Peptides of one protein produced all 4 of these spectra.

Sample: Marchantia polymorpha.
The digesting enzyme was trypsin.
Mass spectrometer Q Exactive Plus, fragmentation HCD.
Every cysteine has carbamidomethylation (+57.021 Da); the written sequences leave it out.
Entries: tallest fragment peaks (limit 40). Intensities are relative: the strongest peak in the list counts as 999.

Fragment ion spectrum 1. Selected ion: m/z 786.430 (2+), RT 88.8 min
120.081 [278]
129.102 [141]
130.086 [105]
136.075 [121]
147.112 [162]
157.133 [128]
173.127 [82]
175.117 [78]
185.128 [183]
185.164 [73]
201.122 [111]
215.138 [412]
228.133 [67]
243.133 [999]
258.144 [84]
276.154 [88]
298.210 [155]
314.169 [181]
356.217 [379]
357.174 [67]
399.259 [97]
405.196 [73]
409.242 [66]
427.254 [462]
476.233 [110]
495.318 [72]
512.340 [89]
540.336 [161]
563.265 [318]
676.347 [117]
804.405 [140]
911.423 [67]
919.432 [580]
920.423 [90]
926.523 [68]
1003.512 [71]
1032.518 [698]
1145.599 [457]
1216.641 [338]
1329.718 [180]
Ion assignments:
| m/z | ion |
|---|---|
| 147.112 | y1 +K |
| 276.154 | y2 +E |
| 405.196 | y3 +E |
| 476.233 | y4 +A |
| 563.265 | y5 +S |
| 676.347 | y6 +I |
| 804.405 | y7 +Q |
| 919.432 | y8 +D |
| 1032.518 | y9 +L |
| 1145.599 | y10 +L |
| 1216.641 | y11 +A |
| 1329.718 | y12 +L |
| 243.133 | b2 +LE |
| 356.217 | b3 +L |
| 427.254 | b4 +A |
| 540.336 | b5 +L |
| 129.102 | y1-H2O |
| 130.086 | y1-NH3 |
| 258.144 | y2-H2O |
| 409.242 | b4-H2O |
| 215.138 | a2 |
| 399.259 | a4 |
| 512.340 | a5 |
| 157.133 | int(LA-CO) |
| 173.127 | int(IS-CO) |
| 185.128 | int(LA) |
| 201.122 | int(IS) |
| 298.210 | int(LAL) |
| 314.169 | int(ELA) |
| 357.174 | int(LDQ) |
Proposed peptides:
1) LELALLDQISAEEK (firm, 99%)

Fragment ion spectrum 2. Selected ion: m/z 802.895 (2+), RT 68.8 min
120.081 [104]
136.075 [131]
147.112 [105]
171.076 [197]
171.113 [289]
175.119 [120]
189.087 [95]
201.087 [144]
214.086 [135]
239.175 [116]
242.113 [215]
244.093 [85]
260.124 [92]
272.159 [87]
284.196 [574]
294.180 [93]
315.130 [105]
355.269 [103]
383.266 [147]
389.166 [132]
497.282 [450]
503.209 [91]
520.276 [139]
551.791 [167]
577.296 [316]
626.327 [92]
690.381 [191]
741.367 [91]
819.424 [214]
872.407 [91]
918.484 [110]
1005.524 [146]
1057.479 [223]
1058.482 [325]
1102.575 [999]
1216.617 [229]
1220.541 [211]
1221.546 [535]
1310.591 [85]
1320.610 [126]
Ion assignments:
| m/z | ion |
|---|---|
| 147.112 | y1 +K |
| 294.180 | y2 +F |
| 520.276 | y4 +PE |
| 577.296 | y5 +G |
| 690.381 | y6 +L |
| 819.424 | y7 +E |
| 918.484 | y8 +V |
| 1005.524 | y9 +S |
| 1102.575 | y10 +P |
| 551.791 | y10 2+ |
| 1216.617 | y11 +N |
| 189.087 | b2 +TS |
| 260.124 | b3 +A |
| 389.166 | b4 +E |
| 503.209 | b5 +N |
| 171.076 | b2-H2O |
| 242.113 | b3-H2O |
| 201.087 | int(AE) |
| 244.093 | int(EN) |
| 315.130 | int(AEN) |
| 120.081 | immonium F |
Proposed peptides:
1) TSAENPSVELGPEFK (firm, 99%)
Probable co-eluting peptide: VALVYGQMNEPPGAR (2+), giving b2 171.113, y1 175.119, b3 284.196, b4 383.266, y5 497.282, y6 626.327

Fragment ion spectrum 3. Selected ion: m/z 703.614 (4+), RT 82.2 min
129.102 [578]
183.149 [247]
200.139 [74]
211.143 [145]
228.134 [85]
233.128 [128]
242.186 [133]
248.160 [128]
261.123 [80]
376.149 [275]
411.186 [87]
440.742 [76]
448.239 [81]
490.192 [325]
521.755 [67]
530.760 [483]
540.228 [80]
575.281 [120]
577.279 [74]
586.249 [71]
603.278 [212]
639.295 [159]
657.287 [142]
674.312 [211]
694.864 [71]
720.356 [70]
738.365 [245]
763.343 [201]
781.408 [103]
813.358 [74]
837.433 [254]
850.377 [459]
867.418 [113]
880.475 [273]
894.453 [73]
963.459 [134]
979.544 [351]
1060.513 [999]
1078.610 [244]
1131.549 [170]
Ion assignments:
| m/z | ion |
|---|---|
| 248.160 | y2 +TK |
| 448.239 | y4 +AE |
| 577.279 | y5 +E |
| 763.343 | y7 +GE |
| 850.377 | y8 +S |
| 963.459 | y9 +L |
| 1060.513 | y10 +P |
| 530.760 | y10 2+ |
| 1131.549 | y11 +A |
| 867.418 | y16 2+ |
| 242.186 | b2 +IK |
| 781.408 | b7 |
| 880.475 | b8 +V |
| 440.742 | b8 2+ |
| 979.544 | b9 +V |
| 1078.610 | b10 +V |
| 129.102 | y1-H2O |
| 521.755 | y10-H2O 2+ |
| 183.149 | int(PL-CO) |
| 200.139 | int(NL-CO) |
| 211.143 | int(PL) |
| 228.134 | int(NL) |
| 233.128 | int(PY-CO) |
| 261.123 | int(PY) |
| 376.149 | int(PYD) |
| 411.186 | int(PPTD) |
| 490.192 | int(PYDN) |
| 540.228 | int(PPTDE) |
| 603.278 | int(PYDNL) |
| 639.295 | int(PPTDEV) |
| 674.312 | int(PYDNLA) |
Proposed peptides:
1) IKPPTDEVVVPYDNLAPLSGEEAETK (firm, 99%)

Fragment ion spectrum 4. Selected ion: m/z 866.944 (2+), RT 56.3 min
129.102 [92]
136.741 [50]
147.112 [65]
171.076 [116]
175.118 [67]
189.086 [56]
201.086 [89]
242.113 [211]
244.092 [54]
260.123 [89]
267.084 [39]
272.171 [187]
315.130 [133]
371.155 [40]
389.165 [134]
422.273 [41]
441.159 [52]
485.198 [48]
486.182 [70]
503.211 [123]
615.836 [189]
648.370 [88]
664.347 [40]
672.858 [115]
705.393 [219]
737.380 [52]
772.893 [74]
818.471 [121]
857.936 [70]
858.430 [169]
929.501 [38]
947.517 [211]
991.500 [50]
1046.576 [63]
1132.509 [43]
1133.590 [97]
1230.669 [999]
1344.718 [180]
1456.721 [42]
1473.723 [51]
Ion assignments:
| m/z | ion |
|---|---|
| 147.112 | y1 +K |
| 422.273 | y3 +FK |
| 648.370 | y5 +PE |
| 705.393 | y6 +G |
| 818.471 | y7 +L |
| 947.517 | y8 +E |
| 1046.576 | y9 +V |
| 1230.669 | y11 +PS |
| 615.836 | y11 2+ |
| 1344.718 | y12 +N |
| 672.858 | y12 2+ |
| 737.380 | y13 2+ +E |
| 772.893 | y14 2+ +A |
| 189.086 | b2 +TS |
| 260.123 | b3 +A |
| 389.165 | b4 +E |
| 503.211 | b5 +N |
| 129.102 | y1-H2O |
| 929.501 | y8-H2O |
| 664.347 | y12-NH3 2+ |
| 1456.721 | y13-NH3 |
| 171.076 | b2-H2O |
| 242.113 | b3-H2O |
| 371.155 | b4-H2O |
| 485.198 | b5-H2O |
| 486.182 | b5-NH3 |
| 857.936 | precursor-H2O 2+ |
| 858.430 | precursor-NH3 2+ |
| 201.086 | int(AE) |
| 244.092 | int(EN) |
| 315.130 | int(AEN) |
Proposed peptides:
1) TSAENPSVELGPEFKK (firm, 99%)

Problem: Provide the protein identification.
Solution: UTP--glucose-1-phosphate uridylyltransferase (AXG93_267s1180, A0A176VMI2).

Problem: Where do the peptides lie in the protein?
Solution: LELALLDQISAEEK (18-31), IKPPTDEVVVPYDNLAPLSGEEAETK (54-79), TSAENPSVELGPEFK (392-406), TSAENPSVELGPEFKK (392-407).

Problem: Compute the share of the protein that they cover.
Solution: Of the 476 residues in the protein, the peptides cover 56, or 12%.